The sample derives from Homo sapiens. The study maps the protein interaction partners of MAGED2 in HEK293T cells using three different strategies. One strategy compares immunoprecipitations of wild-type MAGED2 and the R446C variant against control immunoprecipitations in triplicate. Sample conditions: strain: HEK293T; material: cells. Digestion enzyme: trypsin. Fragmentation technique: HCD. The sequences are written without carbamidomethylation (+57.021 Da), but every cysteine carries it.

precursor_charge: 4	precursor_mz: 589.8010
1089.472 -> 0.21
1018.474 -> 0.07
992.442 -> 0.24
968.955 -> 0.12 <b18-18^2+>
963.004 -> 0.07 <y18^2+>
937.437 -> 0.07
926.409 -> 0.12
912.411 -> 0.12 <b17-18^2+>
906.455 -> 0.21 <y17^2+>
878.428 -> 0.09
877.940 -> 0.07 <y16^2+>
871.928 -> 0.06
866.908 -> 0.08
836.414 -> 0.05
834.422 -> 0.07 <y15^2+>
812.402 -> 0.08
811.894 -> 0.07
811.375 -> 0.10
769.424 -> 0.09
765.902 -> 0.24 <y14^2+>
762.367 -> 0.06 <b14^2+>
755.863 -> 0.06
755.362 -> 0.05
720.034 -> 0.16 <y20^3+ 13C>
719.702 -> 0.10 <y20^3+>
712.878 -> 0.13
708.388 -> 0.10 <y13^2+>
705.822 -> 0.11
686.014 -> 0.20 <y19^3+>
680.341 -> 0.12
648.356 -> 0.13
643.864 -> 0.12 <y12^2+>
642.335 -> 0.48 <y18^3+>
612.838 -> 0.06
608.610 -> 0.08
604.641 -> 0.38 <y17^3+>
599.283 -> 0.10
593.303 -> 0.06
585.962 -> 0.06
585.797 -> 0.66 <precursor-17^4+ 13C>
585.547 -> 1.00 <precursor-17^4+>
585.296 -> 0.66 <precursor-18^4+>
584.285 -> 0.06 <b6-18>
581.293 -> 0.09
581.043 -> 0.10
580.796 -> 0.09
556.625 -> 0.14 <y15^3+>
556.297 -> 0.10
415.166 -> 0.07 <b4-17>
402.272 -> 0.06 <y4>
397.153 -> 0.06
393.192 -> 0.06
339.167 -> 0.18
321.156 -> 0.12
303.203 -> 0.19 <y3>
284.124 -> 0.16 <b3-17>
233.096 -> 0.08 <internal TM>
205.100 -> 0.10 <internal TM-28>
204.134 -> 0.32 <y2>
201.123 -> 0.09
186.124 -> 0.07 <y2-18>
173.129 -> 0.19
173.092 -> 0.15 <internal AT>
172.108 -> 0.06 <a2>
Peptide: QATMLGSHDELRSPSACLVVGK (secure)
Modifications: only the fixed ones; Elemental formula: C98H166N30O33S2; Monoisotopic mass: 2355.1675 Da; Precursor mass error: +3.1 ppm; Cleavages seen: 13 of 21; Protein: DNA-directed RNA polymerase I subunit RPA1 (POLR1A, O95602); Location: 1683-1704; Precursor neutral mass: 2355.175 Da